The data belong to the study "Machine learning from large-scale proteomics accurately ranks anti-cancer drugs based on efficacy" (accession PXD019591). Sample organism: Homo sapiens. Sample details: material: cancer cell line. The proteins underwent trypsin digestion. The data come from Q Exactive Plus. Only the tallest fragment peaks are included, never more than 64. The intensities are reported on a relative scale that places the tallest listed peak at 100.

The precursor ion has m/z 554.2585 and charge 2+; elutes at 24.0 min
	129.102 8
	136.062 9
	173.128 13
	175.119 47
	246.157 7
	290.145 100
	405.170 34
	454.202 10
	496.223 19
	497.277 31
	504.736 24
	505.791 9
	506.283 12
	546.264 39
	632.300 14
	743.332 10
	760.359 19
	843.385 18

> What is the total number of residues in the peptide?
Number of residues: 9.

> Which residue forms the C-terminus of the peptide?
Arginine, i.e. R.

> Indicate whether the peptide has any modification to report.
Yes, it is modified: cyclisation to pyroglutamate on the N-terminus and phosphorylation on T5.

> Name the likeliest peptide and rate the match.
* [Gln->pyro-Glu]-QLLLT[Phospho]ADDR 95%

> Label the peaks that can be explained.
290.145 is y2, 175.119 is y1, 405.170 is y3, 632.300 is b5

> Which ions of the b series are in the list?
b5.

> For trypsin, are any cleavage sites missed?
No missed sites.

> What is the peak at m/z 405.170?
The identity of the m/z 405.170 peak is y3: the last 3 residues (DDR), charge 1+.

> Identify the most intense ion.
The peak at m/z 290.145 is the ion y2, which here means the last 2 residues (DR), charge 1+.